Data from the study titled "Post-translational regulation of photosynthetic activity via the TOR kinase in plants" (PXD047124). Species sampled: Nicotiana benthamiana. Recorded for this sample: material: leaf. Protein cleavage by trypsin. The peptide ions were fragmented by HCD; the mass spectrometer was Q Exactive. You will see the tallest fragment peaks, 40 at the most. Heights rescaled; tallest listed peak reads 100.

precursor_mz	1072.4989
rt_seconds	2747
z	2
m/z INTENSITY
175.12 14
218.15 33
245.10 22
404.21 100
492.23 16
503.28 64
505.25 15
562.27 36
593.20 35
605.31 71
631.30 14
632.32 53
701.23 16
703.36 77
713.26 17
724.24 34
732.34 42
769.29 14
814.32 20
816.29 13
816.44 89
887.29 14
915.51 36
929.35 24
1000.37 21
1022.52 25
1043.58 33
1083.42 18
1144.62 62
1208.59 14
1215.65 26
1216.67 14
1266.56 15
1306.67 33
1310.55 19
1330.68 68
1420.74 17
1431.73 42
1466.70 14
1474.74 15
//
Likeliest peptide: LPM[Oxidation]FGC[Trioxidation]TDATQVLAEVGEAK
Est. probability: 0.85
Other contenders: none in contention
Mods: oxidation on M3 and trioxidation on C6
Monoisotopic mass: 2142.9813 Da
Mass error: +0.9 ppm
Protein match: Ribulose bisphosphate carboxylase small subunit, chloroplastic (LOC107771723, Q84QE5)
Location: 129-148
Order taken from the database: L1-F4, G17-E18, A19-K20
Explained peaks: 218.15 (y2), 404.21 (y4), 503.28 (y5), 632.32 (y6), 703.36 (y7), 816.44 (y8), 915.51 (y9), 1043.58 (y10), 1144.62 (y11), 1215.65 (y12), 1330.68 (y13), 1431.73 (y14), 505.25 (b4), 562.27 (b5), 713.26 (b6), 814.32 (b7), 929.35 (b8), 1000.37 (b9), 1083.42 (b10-H2O), 245.10 (PM[Oxidation] internal), 701.23 (PM[Oxidation]FGC[Trioxidation]T internal)